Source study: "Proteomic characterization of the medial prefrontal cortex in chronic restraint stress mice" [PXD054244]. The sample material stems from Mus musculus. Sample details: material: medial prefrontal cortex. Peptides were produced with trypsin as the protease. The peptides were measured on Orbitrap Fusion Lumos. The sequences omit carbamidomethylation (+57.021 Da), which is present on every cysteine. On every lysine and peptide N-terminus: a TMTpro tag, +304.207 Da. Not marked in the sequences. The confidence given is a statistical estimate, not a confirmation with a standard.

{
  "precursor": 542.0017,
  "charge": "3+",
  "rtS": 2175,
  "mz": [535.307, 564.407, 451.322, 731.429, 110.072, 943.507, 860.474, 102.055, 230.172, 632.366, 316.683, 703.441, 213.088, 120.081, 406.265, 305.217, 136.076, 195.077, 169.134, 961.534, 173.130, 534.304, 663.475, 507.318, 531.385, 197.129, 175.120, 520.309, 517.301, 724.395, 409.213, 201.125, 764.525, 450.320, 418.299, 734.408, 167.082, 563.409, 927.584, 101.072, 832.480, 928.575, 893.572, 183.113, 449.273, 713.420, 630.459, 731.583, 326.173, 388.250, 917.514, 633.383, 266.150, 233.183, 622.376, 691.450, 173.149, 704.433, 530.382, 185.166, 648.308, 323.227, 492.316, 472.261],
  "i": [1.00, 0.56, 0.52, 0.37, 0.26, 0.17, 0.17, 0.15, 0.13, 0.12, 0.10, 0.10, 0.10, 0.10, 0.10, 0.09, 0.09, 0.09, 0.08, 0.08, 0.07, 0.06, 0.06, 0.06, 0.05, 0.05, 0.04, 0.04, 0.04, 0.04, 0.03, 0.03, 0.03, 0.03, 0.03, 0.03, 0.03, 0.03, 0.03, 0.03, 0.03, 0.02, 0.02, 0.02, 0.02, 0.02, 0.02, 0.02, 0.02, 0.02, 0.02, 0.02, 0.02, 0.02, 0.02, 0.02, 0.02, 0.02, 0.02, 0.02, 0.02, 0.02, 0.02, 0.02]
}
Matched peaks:
- 451.32: y1 +K
- 564.41: y2 +L
- 663.48: y3 +V
- 764.53: y4 +T
- 893.57: y5 +E
- 406.27: b1 +T
- 535.31: b2 +E
- 632.37: b3 +P
- 731.43: b4 +V
- 860.47: b5 +E
- 517.30: b2-H2O
- 713.42: b4-H2O
- 943.51: b6-H2O
- 507.32: a2
- 832.48: a5
- 169.13: PV-CO internal
- 173.13: TV-CO internal
- 183.11: TV-H2O internal
- 197.13: PV internal
- 201.13: TV internal
- 326.17: EPV internal
- 102.06: imm E
- 305.22: whole tag
Possible identities:
#1 TEPVETVLK [0.99]
Modifications: only the fixed ones | Intensity explained: 66% | Protein match: Prostaglandin reductase-3 (Ptgr3, Q8BGC4) | Species: Mus musculus | Observed mass: 1622.983 Da